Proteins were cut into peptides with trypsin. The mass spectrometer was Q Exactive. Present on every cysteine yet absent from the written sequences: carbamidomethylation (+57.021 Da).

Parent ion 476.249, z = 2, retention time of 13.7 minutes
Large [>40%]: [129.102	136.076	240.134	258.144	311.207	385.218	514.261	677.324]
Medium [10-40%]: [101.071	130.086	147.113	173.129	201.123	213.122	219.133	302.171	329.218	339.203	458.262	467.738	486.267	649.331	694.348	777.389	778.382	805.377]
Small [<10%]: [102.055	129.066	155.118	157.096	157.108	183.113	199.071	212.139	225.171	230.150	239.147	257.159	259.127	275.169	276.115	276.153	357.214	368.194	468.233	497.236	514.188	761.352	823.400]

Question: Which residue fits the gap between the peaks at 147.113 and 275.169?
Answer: The gap amounts to 128.056; the matching residue is glutamine (Q) at residue mass 128.059.

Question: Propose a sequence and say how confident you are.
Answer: RLDEYQK
How sure: probable, 90%
Other candidates: none

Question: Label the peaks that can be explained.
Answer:
101.071 → imm Q
102.055 → imm E
129.102 → y1-H2O
130.086 → y1-NH3
136.076 → imm Y
147.113 → y1
257.159 → y2-H2O
258.144 → y2-NH3
275.169 → y2
368.194 → b3-NH3
385.218 → b3
467.738 → parent-NH3++
486.267 → a4
497.236 → b4-NH3
514.261 → b4
649.331 → a5
677.324 → b5
777.389 → a6
805.377 → b6

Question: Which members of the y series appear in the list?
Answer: y1 and y2.

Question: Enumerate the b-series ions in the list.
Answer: b3, b4, b5 and b6.

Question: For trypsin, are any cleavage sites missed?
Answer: It contains 1, located after R1.

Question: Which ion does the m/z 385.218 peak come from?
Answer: That peak, m/z 385.218, is b3: the first 3 residues (RLD), charge 1+.